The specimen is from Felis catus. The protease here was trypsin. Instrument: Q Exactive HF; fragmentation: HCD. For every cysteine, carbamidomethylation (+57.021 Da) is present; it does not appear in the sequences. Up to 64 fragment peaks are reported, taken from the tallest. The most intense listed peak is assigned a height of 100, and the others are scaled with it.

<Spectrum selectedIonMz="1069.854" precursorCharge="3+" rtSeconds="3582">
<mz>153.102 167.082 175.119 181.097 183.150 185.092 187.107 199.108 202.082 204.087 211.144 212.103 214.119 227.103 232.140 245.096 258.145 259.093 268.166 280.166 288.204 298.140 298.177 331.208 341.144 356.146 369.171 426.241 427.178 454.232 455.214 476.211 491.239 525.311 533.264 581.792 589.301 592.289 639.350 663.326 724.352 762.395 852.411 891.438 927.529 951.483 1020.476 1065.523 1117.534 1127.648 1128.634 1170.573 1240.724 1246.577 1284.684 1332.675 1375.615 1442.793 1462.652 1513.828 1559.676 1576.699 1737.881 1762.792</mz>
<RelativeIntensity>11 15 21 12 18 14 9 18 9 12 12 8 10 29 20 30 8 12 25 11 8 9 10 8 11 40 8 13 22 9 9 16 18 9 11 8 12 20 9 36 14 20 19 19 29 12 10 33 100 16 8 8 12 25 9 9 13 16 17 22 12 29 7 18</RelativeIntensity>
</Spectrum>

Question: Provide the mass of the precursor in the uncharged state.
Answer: 3206.540 Da. Working: subtract the proton mass 1.00728 from the m/z, then multiply by 3.

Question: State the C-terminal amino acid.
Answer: Arginine, R.

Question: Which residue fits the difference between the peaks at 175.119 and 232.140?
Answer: The observed gap, 57.021, agrees with the residue mass of glycine (G), 57.021.

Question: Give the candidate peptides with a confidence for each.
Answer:
* APEEPSIQVNPLGISVNSEEPEEVATCVGR 99%

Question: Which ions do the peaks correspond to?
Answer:
  1117.534 y10
  356.146 internal PEE
  663.326 y6
  1065.523 b10
  1576.699 y14
  1246.577 y11
  268.166 internal PLG
  427.178 b4
  175.119 y1
  762.395 y7
  592.289 y5
  232.140 y2
  891.438 y8
  852.411 b8
  1762.792 y16
  183.150 internal PL-28
  491.239 y4
  1462.652 y13
  167.082 internal PS-18
  724.352 b7
  185.092 internal PS
  1375.615 y12
  951.483 b9
  1559.676 y14-17
  211.144 internal PL
  259.093 internal EE
  280.166 internal PSI-18
  214.119 internal VN
  298.177 internal PSI
  1020.476 y9
  455.214 internal PEEV
  298.140 b3
  202.082 internal NS
  639.350 internal PSIQVN
  187.107 internal SV
  1332.675 b13
  331.208 y3
  212.103 internal NP
  258.145 internal GIS
Apparently also in the isolation window: EPTPSIASDISLPIATQELR, charge 2, m/z 1069.55; its peaks: b2 227.103, y2 288.204, y8 927.529, y10 1127.648, y11 1240.724, y13 1442.793, y14 1513.828